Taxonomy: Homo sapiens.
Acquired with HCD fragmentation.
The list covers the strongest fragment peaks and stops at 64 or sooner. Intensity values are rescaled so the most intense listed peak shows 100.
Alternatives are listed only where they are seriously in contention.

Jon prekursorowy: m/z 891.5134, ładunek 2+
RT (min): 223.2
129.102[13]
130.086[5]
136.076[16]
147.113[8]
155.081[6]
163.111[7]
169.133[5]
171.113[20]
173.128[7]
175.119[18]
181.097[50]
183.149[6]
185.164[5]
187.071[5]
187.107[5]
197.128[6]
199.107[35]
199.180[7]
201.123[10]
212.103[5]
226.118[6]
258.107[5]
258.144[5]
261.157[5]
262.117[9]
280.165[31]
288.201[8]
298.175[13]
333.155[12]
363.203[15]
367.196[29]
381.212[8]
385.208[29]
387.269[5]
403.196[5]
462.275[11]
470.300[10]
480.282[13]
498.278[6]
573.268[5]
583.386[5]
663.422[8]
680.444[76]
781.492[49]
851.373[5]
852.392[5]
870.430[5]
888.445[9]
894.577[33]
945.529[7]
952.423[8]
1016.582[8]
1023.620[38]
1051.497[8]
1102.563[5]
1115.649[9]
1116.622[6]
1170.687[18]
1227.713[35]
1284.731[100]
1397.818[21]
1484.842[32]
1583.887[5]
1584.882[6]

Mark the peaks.
ion	m/z
y1 +R	175.12
y2 +L	288.20
y3 +V	387.27
y5 +PV	583.39
y6 +P	680.44
y7 +T	781.49
y8 +I	894.58
y9 +E	1023.62
y10 +F	1170.69
y11 +G	1227.71
y12 +G	1284.73
y13 +L	1397.82
y14 +S	1484.84
b2 +PT	199.11
b3 +V	298.18
b4 +S	385.21
b9	888.45
b11 +IT	1102.56
y6-NH3	663.42
b2-H2O	181.10
b3-H2O	280.17
b4-H2O	367.20
b5-H2O	480.28
b9-H2O	870.43
a2	171.11
int(PV-CO)	169.13
int(TV-CO)	173.13
int(VS)	187.11
int(PV)	197.13
int(TV)	201.12
int(SLG)	258.14
int(GGF)	262.12

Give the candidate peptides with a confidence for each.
{"PTVSLGGFEITPPVVLR": 0.99}